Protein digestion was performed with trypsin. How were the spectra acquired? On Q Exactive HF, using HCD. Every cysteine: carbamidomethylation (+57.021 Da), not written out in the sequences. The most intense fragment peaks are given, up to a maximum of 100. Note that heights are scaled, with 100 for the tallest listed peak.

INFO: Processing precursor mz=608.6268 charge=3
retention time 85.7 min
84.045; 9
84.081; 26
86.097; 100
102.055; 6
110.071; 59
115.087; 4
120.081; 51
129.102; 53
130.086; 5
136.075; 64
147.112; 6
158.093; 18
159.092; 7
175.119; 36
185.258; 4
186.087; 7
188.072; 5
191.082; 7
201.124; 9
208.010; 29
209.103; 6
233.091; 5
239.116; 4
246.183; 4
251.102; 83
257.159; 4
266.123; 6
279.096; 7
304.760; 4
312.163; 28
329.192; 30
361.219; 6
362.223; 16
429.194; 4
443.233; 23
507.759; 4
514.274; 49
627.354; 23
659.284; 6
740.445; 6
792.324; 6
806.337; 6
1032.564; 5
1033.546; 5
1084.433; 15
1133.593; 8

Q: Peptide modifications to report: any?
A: Nope.

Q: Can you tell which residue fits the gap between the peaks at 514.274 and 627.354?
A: Taking the difference yields 113.080, in agreement with leucine or isoleucine (L/I), residue mass 113.084.

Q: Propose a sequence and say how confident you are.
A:
- DYFGAHTYELLANPGR, 0.99

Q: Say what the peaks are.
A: {"84.045": "immonium E-H2O", "86.097": "immonium L/I", "102.055": "immonium E", "110.071": "immonium H", "120.081": "immonium F", "136.075": "immonium Y", "158.093": "y1-NH3", "175.119": "y1", "186.087": "int(AN)", "209.103": "int(AH)", "251.102": "a2", "266.123": "int(GAH)", "279.096": "b2", "312.163": "y3-NH3", "329.192": "y3", "443.233": "y4", "514.274": "y5", "627.354": "y6", "740.445": "y7", "792.324": "b7", "1084.433": "b9", "1133.593": "y10"}

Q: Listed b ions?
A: b2, b7 and b9.